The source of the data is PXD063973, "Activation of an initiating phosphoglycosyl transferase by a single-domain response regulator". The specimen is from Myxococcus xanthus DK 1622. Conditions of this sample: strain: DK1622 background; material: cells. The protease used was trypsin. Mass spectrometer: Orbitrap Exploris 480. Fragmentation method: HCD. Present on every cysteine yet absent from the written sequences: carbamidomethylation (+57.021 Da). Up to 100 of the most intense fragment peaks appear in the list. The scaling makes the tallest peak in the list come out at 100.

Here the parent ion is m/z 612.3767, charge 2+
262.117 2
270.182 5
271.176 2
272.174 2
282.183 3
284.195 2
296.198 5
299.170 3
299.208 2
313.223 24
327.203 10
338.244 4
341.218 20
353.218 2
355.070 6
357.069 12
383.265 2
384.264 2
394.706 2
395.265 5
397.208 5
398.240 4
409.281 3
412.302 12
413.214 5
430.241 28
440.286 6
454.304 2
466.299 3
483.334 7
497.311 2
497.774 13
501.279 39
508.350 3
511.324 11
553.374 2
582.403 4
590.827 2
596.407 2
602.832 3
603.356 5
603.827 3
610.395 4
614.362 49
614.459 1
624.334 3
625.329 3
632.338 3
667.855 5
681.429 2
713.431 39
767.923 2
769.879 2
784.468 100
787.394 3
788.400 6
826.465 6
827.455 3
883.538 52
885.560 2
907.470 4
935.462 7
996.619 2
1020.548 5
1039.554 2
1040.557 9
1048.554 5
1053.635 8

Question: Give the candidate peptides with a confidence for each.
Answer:
* GLGLVAVLAPGTR, confident, 99%

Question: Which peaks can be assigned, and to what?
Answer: y4 at 430.241, y5 +A at 501.279, y6 +L at 614.362, y7 +V at 713.431, y8 +A at 784.468, y9 +V at 883.538, y10 +L at 996.619, y11 +G at 1053.635, b4 at 341.218, b5 +V at 440.286, b6 +A at 511.324, b7 +V at 610.395, y4-NH3 at 413.214, y6-NH3²⁺ at 299.170, a4 at 313.223, int. GLV at 270.182, int. LAP at 282.183, int. LGL at 284.195, int. LGLV at 383.265

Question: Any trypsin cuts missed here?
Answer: Zero.

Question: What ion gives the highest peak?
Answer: m/z 784.468 is due to y8, that is, the last 8 residues (AVLAPGTR), charge 1+.